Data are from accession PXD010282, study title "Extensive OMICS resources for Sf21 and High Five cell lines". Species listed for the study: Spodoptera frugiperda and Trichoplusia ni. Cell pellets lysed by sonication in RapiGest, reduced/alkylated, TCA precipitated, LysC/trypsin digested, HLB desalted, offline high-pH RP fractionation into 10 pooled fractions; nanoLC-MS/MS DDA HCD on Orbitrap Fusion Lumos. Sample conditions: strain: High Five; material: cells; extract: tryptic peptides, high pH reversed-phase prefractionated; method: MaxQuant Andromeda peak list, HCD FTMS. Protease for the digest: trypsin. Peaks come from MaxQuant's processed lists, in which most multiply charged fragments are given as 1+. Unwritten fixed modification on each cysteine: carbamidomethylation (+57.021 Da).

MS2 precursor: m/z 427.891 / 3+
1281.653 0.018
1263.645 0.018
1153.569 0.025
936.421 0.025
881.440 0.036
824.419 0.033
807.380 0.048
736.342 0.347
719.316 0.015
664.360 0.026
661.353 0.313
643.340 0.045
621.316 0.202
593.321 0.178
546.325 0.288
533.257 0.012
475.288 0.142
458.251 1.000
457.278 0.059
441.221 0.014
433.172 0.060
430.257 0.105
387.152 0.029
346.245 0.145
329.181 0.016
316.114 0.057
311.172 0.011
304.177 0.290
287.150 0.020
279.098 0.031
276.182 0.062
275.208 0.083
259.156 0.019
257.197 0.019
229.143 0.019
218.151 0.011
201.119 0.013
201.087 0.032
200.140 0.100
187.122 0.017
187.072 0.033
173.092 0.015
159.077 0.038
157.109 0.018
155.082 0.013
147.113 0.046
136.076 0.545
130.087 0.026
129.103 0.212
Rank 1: RFPGYDAEAKK, probability 99%
Modified residues: none
Chemical formula: C58H88N16O17
Monoisotopic mass: 1280.6513 Da
Bonds covered: 9 of 10
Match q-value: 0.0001
Measured neutral mass: 1280.651 Da
Order taken from the database: R1-F2
Marked peaks:
  129.10 y1-H2O
  130.09 y1-NH3
  136.08 imm Y
  147.11 y1
  155.08 internal-PG
  159.08 internal-DA-CO
  173.09 internal-AE-CO
  187.07 internal-DA
  200.14 internal-AK
  201.09 internal-AE
  201.12 b3++
  229.14 y4-H2O++
  257.20 y2-H2O
  275.21 y2
  276.18 a2
  279.10 internal-YD
  287.15 b2-NH3
  304.18 b2
  311.17 internal-EAK-H2O
  316.11 internal-DAE
  329.18 internal-EAK
  346.25 y3
  387.15 internal-DAEA
  430.26 a4
  433.17 internal-PGYD
  441.22 y8++
  457.28 y4-H2O
  458.25 b4
  475.29 y4
  546.33 y5
  593.32 a5
  621.32 b5
  643.34 y6-H2O
  661.35 y6
  719.32 b6-NH3
  736.34 b6
  807.38 b7
  824.42 y7
  881.44 y8
  936.42 b8
  1281.65 precursor